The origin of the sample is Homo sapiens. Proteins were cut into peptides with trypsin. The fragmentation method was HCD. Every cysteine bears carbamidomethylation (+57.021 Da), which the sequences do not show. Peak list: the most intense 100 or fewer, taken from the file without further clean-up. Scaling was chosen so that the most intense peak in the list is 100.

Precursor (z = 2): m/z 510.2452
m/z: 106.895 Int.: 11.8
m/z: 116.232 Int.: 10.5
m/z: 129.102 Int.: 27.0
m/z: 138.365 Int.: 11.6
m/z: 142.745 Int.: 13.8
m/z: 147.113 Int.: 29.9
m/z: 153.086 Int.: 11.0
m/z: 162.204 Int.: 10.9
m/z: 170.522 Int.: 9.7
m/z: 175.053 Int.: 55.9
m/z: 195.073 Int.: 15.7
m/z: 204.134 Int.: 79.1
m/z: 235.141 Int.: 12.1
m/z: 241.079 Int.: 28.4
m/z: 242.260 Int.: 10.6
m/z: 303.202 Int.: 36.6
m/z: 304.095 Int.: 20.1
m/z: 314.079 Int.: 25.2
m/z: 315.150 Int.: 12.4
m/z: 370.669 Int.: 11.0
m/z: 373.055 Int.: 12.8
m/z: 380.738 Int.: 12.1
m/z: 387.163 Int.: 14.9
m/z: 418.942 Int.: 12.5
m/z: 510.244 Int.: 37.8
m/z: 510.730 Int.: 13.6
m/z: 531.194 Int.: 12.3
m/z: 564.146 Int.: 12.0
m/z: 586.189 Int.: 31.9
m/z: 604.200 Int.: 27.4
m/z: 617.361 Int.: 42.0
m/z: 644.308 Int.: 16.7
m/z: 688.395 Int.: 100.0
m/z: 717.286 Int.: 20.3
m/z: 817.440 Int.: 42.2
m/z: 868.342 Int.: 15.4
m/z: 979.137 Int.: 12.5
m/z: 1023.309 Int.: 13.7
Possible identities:
#1 [+42.0106]-CEASNIVGK [high, 99%]
Modifications: acetylation on the N-terminus; Molecular formula: C41H70N12O16S; Calculated monoisotopic mass: 1018.4753 Da; Intensity explained: 64%; Taxon: Homo sapiens; Stretches of unproven order: S4-N5
Peak labels:
147.113: y1
204.134: y2
303.202: y3
617.361: y6
688.395: y7
817.440: y8
604.200: b5
717.286: b6
129.102: y1-H2O
314.079: b2-H2O
586.189: b5-H2O
175.053: a1
304.095: a2
510.244: precursor^2